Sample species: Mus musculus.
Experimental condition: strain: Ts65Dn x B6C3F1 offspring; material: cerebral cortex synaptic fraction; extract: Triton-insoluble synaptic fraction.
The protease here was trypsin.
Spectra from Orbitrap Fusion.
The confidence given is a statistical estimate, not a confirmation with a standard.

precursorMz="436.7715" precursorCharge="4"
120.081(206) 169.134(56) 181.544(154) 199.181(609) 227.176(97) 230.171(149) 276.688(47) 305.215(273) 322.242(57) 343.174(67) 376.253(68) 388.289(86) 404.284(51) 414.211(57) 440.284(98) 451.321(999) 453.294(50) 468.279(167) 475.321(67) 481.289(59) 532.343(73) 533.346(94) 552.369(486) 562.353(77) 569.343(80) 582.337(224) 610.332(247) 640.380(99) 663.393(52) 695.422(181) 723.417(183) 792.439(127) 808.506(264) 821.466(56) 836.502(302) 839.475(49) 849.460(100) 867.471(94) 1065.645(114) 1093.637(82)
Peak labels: y1+ (451.321); y2+ (552.369); y2++ (276.688); b2+ (227.176); b5+ (569.343); b6+ (640.380); b8+ (836.502); b11+ (1093.637); a2+ (199.181); a8+ (808.506); a11+ (1065.645); internal EGR (343.174); internal EGRA (414.211); intact tag (305.215)
Top candidate: LIEGRAPVISGVTK(+304.21) (prob. 0.99)
Mods: a TMTpro tag on K14
Calculated monoisotopic mass: 1743.0579 Da
Precursor mass error: -0.6 ppm
Protein: Tubulin polymerization-promoting protein (Tppp, Q7TQD2)
Organism: Mus musculus
Precursor neutral mass: 1743.057 Da
Residues whose order the peaks leave open: E3-R5, P7-V8, I9-G11